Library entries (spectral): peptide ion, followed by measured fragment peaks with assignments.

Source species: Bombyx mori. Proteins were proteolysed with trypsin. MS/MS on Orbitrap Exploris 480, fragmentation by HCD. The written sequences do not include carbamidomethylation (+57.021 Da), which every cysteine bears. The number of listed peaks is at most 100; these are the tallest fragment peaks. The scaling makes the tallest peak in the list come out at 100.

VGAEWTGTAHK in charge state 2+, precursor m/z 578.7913
m=121.08;h=6
m=129.07;h=12 "GA internal"
m=129.10;h=16 "a2"
m=130.07;h=13
m=130.09;h=6 "y1-NH3"
m=136.08;h=13
m=147.11;h=11 "y1"
m=156.08;h=4
m=157.10;h=45 "b2"
m=158.09;h=3
m=159.09;h=29 "imm W"
m=167.09;h=3
m=169.13;h=10
m=170.06;h=3
m=171.15;h=6
m=173.09;h=7 "TA internal"
m=175.12;h=16
m=183.11;h=9
m=186.13;h=3
m=187.09;h=3
m=197.13;h=5
m=201.09;h=11 "AE internal"
m=209.10;h=4 "AH internal"
m=209.13;h=4
m=219.15;h=100
m=221.13;h=6
m=228.13;h=22 "b3"
m=241.14;h=5
m=247.14;h=45
m=258.11;h=12 "GAE internal"
m=258.16;h=8
m=266.16;h=10 "y2-H2O"
m=284.17;h=22 "y2"
m=288.14;h=4 "WT internal"
m=298.12;h=3 "EW-H2O internal"
m=316.13;h=3 "EW internal"
m=321.16;h=4
m=325.19;h=3
m=329.18;h=7 "a4"
m=338.18;h=75 "y3-NH3"
m=346.21;h=3
m=355.13;h=3
m=355.21;h=9 "y3"
m=357.18;h=8 "b4"
m=367.17;h=4 "GTAH internal"
m=385.18;h=3
m=400.71;h=3 "y7++"
m=406.19;h=11
m=416.19;h=3
m=440.22;h=3
m=450.21;h=3
m=453.21;h=5
m=455.73;h=3
m=456.22;h=6 "y8-H2O++"
m=468.22;h=6
m=474.20;h=3 "EWTG internal"
m=486.23;h=3
m=495.27;h=3 "y5-H2O"
m=498.24;h=3
m=505.26;h=3
m=513.28;h=25 "y5"
m=515.26;h=3
m=529.26;h=5 "y10++"
m=543.26;h=3 "b5"
m=545.23;h=3
m=564.24;h=7
m=573.27;h=3
m=581.27;h=6
m=596.32;h=6 "y6-H2O"
m=614.33;h=42 "y6"
m=626.30;h=3
m=647.28;h=3
m=654.30;h=6
m=664.30;h=8
m=672.31;h=3
m=682.32;h=3
m=692.30;h=14
m=693.29;h=4
m=701.40;h=8
m=732.38;h=3
m=782.39;h=8 "y7-H2O"
m=783.38;h=5 "y7-NH3"
m=784.37;h=3 "b8-H2O"
m=794.35;h=5
m=800.41;h=40 "y7"
m=811.37;h=52
m=816.42;h=3
m=829.38;h=3
m=866.42;h=3
m=873.44;h=20
m=893.42;h=6
m=910.44;h=58
m=912.43;h=5 "y8-NH3"
m=928.50;h=3
m=929.45;h=16 "y8"
m=972.51;h=5
m=1000.48;h=8 "y9"
m=1009.51;h=5
m=1039.51;h=4
m=1057.51;h=21 "y10"
Estimated confidence: almost certain, 99%

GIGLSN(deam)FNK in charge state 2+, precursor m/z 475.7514
m=102.06;h=13
m=104.05;h=2
m=110.07;h=9
m=119.08;h=2
m=120.08;h=98 "imm F"
m=125.07;h=2
m=129.10;h=35 "y1-H2O"
m=129.11;h=2
m=130.07;h=19
m=130.09;h=12 "y1-NH3"
m=132.08;h=18
m=136.08;h=18
m=139.05;h=3
m=141.10;h=3
m=143.12;h=100 "a2"
m=147.11;h=27 "y1"
m=153.07;h=6
m=157.06;h=17
m=157.10;h=3
m=158.09;h=2
m=159.09;h=13
m=167.12;h=4
m=169.10;h=4
m=170.06;h=6
m=171.11;h=19 "b2"
m=175.12;h=14
m=183.11;h=5
m=186.12;h=9
m=187.09;h=17
m=187.14;h=3
m=197.13;h=4
m=201.12;h=14
m=203.07;h=2
m=214.12;h=2
m=215.14;h=33
m=216.14;h=2
m=221.13;h=2
m=225.10;h=5
m=226.12;h=4
m=228.14;h=11 "b3"
m=228.30;h=2
m=230.11;h=7
m=231.11;h=4
m=234.15;h=5
m=243.13;h=14
m=244.09;h=6
m=244.13;h=3 "y2-NH3"
m=246.18;h=16
m=249.12;h=11
m=253.10;h=4
m=258.15;h=2 "GLS internal"
m=261.16;h=12 "y2"
m=263.10;h=2
m=270.12;h=47
m=271.18;h=2
m=277.12;h=14
m=280.11;h=11
m=288.13;h=13
m=297.16;h=3
m=298.12;h=11
m=318.67;h=6
m=329.18;h=4
m=331.16;h=5
m=343.20;h=3
m=344.20;h=4
m=348.19;h=16
m=350.14;h=2 "SN(deam)F internal"
m=360.17;h=2
m=360.23;h=17
m=363.18;h=7
m=375.24;h=3
m=391.16;h=19
m=403.20;h=3
m=408.22;h=8 "y3"
m=432.26;h=3
m=445.19;h=2
m=448.27;h=3
m=458.27;h=3
m=459.25;h=3
m=461.27;h=7
m=462.24;h=5
m=471.26;h=16
m=489.27;h=29
m=490.23;h=4
m=492.25;h=2
m=503.33;h=3
m=523.25;h=6 "y4"
m=562.32;h=10
m=587.30;h=4
m=588.30;h=5
m=610.28;h=14 "y5"
m=636.34;h=54
m=691.37;h=2
m=709.39;h=22
m=722.38;h=2
m=723.37;h=4 "y6"
m=765.43;h=2
m=780.39;h=30 "y7"
m=820.43;h=4
m=838.43;h=8
Estimated confidence: almost certain, 99%

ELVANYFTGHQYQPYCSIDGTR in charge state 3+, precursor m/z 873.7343
m=185.13;h=6
m=186.09;h=6
m=187.14;h=24
m=197.13;h=19
m=215.07;h=7
m=215.14;h=100 "a2"
m=225.12;h=14 "b2-H2O"
m=232.14;h=12
m=233.13;h=9
m=243.13;h=62 "b2"
m=244.13;h=9
m=246.18;h=17
m=249.16;h=8
m=250.12;h=6
m=261.16;h=15
m=285.16;h=8 "VAN internal"
m=286.14;h=21 "IDG internal"
m=296.20;h=9
m=300.16;h=9
m=316.13;h=15
m=323.15;h=6 "GHQ internal"
m=324.19;h=19 "b3-H2O"
m=328.15;h=17
m=333.19;h=49 "y3"
m=341.15;h=8
m=342.20;h=13 "b3"
m=357.18;h=16
m=358.18;h=17
m=361.21;h=8
m=371.21;h=15
m=375.20;h=49
m=399.19;h=19
m=421.12;h=8
m=424.19;h=6 "TGHQ internal"
m=430.17;h=8
m=447.14;h=10
m=448.22;h=10 "y4"
m=449.12;h=9
m=452.18;h=6
m=476.24;h=23
m=486.23;h=12
m=487.22;h=9
m=500.25;h=16
m=504.24;h=32
m=534.74;h=9 "y9++"
m=545.20;h=6
m=560.22;h=11
m=614.29;h=12
m=648.33;h=15 "y6"
m=656.27;h=7
m=662.31;h=15
m=672.33;h=8 "b6-H2O"
m=673.30;h=16
m=690.32;h=54
m=711.31;h=10
m=715.32;h=6
m=728.34;h=11
m=734.33;h=8
m=746.34;h=8
m=791.34;h=9 "y7-NH3"
m=803.41;h=6
m=808.37;h=24 "y7"
m=825.38;h=12
m=839.41;h=6
m=840.39;h=7
m=856.44;h=13
m=857.42;h=36
m=862.39;h=8
m=965.43;h=9 "y16++"
m=971.43;h=11 "y8"
m=972.43;h=13 "y8 13C"
m=983.44;h=8
m=1009.46;h=8
m=1021.39;h=10
m=1025.45;h=6
m=1046.96;h=6 "y17++"
m=1063.43;h=19
m=1068.48;h=95 "y9"
m=1073.46;h=12
m=1074.47;h=13
m=1096.52;h=9
m=1104.00;h=6
m=1104.49;h=9
m=1134.47;h=10
m=1139.51;h=18 "y19++"
m=1176.52;h=12
m=1179.52;h=7 "y10-NH3"
m=1189.54;h=9
m=1196.54;h=15 "y10"
m=1210.55;h=10
m=1235.51;h=17
m=1277.57;h=22
m=1296.64;h=6
m=1297.66;h=8
m=1359.60;h=25 "y11"
m=1390.65;h=7
m=1470.64;h=6 "y12-NH3"
m=1487.66;h=15 "y12"
m=1531.64;h=6
m=1532.64;h=9
Estimated confidence: almost certain, 99%